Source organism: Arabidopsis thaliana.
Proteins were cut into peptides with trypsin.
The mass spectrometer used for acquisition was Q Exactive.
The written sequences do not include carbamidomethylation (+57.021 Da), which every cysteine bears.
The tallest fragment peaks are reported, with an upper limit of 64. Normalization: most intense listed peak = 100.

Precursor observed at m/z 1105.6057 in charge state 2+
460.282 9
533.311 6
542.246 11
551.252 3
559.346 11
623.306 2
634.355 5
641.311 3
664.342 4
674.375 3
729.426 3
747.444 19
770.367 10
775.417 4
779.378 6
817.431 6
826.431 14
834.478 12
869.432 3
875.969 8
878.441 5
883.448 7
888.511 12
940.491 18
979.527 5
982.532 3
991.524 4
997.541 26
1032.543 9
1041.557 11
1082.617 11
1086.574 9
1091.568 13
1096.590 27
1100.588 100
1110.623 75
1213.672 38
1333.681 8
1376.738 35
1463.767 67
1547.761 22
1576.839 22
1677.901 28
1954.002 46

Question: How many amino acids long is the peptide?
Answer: Residue count: 19.

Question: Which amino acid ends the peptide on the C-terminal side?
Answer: K, lysine.

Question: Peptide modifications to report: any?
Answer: No, there is none to report.

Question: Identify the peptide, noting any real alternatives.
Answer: KKFETLSYLPDLTDVELAK (confidence 99%)

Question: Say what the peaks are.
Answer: 460.282 -> y4, 559.346 -> y5, 674.375 -> y6, 775.417 -> y7, 888.511 -> y8, 1100.588 -> y10, 1213.672 -> y11, 1376.738 -> y12, 1463.767 -> y13, 1576.839 -> y14, 1677.901 -> y15, 1954.002 -> y17, 1041.557 -> y18++, 533.311 -> b4, 634.355 -> b5, 747.444 -> b6, 834.478 -> b7, 997.541 -> b8, 1110.623 -> b9, 826.431 -> b14++, 875.969 -> b15++, 940.491 -> b16++, 1032.543 -> b18++, 729.426 -> b6-H2O, 979.527 -> b8-H2O, 1096.590 -> precursor-H2O++, 542.246 -> int. PDLTD

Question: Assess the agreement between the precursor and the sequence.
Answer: Calculated m/z 1105.6014 implies an error of +3.9 ppm.

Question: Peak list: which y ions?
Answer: y4, y5, y6, y7, y8, y10, y11, y12, y13, y14, y15, y17 and y18.